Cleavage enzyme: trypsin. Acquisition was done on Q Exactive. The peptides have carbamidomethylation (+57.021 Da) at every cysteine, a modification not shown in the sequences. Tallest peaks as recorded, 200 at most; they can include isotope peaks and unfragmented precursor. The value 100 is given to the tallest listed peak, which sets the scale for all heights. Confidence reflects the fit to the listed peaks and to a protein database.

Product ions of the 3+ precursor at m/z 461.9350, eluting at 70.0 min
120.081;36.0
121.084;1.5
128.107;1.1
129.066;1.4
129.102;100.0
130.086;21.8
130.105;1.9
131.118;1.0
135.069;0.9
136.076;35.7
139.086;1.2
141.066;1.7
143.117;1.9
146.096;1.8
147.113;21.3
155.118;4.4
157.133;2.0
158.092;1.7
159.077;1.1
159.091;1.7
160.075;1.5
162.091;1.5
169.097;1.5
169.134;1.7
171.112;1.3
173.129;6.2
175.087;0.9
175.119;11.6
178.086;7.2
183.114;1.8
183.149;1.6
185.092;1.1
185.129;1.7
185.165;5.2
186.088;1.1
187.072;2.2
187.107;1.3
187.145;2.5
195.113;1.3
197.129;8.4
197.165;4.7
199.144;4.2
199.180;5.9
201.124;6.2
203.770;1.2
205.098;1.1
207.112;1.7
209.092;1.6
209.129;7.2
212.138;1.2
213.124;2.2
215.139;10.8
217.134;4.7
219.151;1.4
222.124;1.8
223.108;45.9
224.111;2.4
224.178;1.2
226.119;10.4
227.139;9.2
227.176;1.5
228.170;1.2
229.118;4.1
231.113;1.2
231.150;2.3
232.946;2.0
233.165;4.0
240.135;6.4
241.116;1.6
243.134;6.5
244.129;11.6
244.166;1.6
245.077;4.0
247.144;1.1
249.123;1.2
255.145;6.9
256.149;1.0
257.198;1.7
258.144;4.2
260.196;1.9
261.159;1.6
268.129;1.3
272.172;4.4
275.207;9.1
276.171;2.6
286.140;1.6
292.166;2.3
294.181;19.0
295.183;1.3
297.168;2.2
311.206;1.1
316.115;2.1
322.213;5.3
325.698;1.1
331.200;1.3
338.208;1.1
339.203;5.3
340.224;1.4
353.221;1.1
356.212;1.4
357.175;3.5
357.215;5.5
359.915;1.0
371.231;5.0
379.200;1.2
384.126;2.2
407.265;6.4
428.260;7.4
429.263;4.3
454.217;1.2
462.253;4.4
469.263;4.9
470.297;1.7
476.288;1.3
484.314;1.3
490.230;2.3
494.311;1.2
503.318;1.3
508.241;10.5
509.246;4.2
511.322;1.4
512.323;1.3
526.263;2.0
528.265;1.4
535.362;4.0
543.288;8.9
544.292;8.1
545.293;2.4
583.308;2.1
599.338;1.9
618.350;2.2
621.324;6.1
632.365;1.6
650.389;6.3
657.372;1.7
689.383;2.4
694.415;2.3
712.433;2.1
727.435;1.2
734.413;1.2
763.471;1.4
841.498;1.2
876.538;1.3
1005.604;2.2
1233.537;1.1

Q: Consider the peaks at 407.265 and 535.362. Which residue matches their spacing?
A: The gap equals 128.097 and corresponds to lysine (K), which has a residue mass of 128.095.

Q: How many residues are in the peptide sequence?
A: Number of residues: 11.

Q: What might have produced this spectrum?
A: SYKELIDKIFK
ID confidence: 0.99

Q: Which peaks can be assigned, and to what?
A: y1 at 147.113; y2 at 294.181; y3 at 407.265; y4 at 535.362; y5 at 650.389; y5^2 at 325.698; y6 at 763.471; y8 at 1005.604; b3 at 379.200; b4 at 508.241; b5 at 621.324; b6 at 734.413; y1-H2O at 129.102; y1-NH3 at 130.086; y2-H2O at 276.171; b4-H2O at 490.230; a2 at 223.108; internal KEL-H2O at 353.221; internal IDK at 357.215; internal KEL at 371.231; internal LIDK at 470.297; internal KELI at 484.314; imm(F) at 120.081; imm(Y) at 136.076; imm(F) iso1 at 121.084; y1-H2O iso1 at 130.105; a2 iso1 at 224.111; y2 iso1 at 295.183; b4 iso1 at 509.246

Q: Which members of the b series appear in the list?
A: b3, b4, b5 and b6.

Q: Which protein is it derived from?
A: Transcriptional regulator, PadR family (TDE_1858, Q73LK4), residues 90 to 100.

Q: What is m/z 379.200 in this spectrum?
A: The peak at m/z 379.200 is b3: the first 3 residues (SYK), charge 1+.

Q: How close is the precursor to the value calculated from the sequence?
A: Using the theoretical m/z of 461.9343, one obtains an error of +1.6 ppm.